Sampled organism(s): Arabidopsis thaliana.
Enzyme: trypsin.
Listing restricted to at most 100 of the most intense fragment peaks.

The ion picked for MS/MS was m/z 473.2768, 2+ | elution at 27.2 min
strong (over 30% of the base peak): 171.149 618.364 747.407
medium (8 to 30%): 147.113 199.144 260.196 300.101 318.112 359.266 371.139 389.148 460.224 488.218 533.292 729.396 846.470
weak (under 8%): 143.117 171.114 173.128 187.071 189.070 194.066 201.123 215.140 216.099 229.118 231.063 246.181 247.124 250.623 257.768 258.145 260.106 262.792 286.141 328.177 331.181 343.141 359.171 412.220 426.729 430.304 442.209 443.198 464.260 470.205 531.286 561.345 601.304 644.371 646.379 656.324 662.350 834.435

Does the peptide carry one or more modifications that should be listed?
The answer is no.

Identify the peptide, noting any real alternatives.
VVEGMAVIK
Assignment confidence: 99%

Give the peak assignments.
internal-AV-28 143.117
y1 147.113
internal-AV 171.114
a2 171.149
internal-EG 187.071
internal-GM 189.070
b2 199.144
internal-VE-28 201.123
internal-VE 229.118
internal-GMA 260.106
y2 260.196
internal-VEG 286.141
internal-EGM-18 300.101
internal-EGM 318.112
y3 359.266
internal-EGMA 389.148
y4 430.304
y5 561.345
y6 618.364
y7-18 729.396
y7 747.407
y8 846.470

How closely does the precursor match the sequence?
Calc. m/z 473.2755, error +2.7 ppm.